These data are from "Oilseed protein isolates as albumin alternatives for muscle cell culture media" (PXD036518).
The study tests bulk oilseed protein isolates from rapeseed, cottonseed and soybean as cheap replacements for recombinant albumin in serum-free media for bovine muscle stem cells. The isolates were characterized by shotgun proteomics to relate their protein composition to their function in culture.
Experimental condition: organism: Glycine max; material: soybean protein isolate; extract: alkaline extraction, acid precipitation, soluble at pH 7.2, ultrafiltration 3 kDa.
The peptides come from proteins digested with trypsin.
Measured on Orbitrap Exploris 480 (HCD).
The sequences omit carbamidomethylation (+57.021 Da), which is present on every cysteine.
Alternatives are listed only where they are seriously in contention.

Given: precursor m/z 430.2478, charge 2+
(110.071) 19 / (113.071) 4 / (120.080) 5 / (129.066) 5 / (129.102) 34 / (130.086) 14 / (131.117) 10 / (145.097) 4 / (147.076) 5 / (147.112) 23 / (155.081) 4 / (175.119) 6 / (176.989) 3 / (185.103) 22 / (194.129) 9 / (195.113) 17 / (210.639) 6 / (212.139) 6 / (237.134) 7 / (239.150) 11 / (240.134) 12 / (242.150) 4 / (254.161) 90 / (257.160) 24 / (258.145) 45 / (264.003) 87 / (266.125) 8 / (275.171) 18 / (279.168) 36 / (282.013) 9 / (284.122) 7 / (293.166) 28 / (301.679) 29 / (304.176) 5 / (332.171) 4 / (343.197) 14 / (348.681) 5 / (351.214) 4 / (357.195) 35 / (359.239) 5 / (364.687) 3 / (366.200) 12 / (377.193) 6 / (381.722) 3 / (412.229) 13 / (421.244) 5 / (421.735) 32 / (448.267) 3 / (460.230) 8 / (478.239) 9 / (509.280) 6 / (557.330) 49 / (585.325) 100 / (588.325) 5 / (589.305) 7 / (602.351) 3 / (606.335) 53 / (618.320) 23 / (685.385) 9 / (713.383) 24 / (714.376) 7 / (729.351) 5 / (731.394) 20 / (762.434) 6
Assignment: PRPPHQK
Certainty: firm, 99%
Modifications: none | Share of listed intensity explained: 63% | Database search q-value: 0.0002 | Measured neutral mass: 858.481 Da | Specificity: one end was not made by the enzyme | Order taken from the database: none
Fragment ions: [(147.11, "y1"), (275.17, "y2"), (412.23, "y3"), (509.28, "y4"), (606.34, "y5"), (762.43, "y6"), (381.72, "y6 2+"), (254.16, "b2"), (351.21, "b3"), (448.27, "b4"), (585.33, "b5"), (293.17, "b5 2+"), (713.38, "b6"), (357.20, "b6 2+"), (129.10, "y1-H2O"), (130.09, "y1-NH3"), (257.16, "y2-H2O"), (258.15, "y2-NH3"), (589.31, "y5-NH3"), (237.13, "b2-NH3"), (348.68, "b6-NH3 2+"), (557.33, "a5"), (685.39, "a6"), (421.24, "precursor-H2O 2+"), (421.74, "precursor-NH3 2+"), (195.11, "internal PP"), (266.13, "internal HQ"), (332.17, "internal PPH"), (460.23, "internal PPHQ"), (110.07, "immonium H")]